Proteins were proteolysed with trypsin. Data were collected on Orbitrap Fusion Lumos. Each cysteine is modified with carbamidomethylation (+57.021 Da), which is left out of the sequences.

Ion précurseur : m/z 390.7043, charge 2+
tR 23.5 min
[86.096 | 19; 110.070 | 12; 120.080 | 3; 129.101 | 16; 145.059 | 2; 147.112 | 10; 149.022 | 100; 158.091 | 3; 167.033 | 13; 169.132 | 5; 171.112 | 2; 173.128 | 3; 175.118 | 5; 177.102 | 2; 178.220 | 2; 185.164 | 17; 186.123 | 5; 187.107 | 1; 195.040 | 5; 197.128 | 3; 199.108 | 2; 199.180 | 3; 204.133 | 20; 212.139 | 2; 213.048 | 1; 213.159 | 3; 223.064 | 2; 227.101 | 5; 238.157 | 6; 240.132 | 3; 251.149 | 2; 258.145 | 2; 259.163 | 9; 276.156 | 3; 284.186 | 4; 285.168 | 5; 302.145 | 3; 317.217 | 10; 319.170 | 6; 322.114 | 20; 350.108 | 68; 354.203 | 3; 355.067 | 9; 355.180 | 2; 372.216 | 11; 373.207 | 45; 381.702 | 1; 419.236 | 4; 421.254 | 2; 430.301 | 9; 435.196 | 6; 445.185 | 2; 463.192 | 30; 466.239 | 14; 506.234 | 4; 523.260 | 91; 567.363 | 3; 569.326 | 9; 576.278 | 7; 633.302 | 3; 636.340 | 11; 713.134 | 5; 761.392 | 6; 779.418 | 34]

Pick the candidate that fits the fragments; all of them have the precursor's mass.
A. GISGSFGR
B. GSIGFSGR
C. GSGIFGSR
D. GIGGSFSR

It is B, GSIGFSGR. Matched b and y ions: 5 for A, 7 for B, 5 for C and 2 for D.

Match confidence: 0.99
Explained peaks: {"immonium L/I": 86.10, "immonium F": 120.08, "b2": 145.06, "y1-NH3": 158.09, "y1": 175.12, "b3-H2O": 240.13, "b3": 258.15, "y3-NH3": 302.15, "y3": 319.17, "prec-H2O++": 381.70, "y4": 466.24, "y5-NH3": 506.23, "y5": 523.26, "y6": 636.34}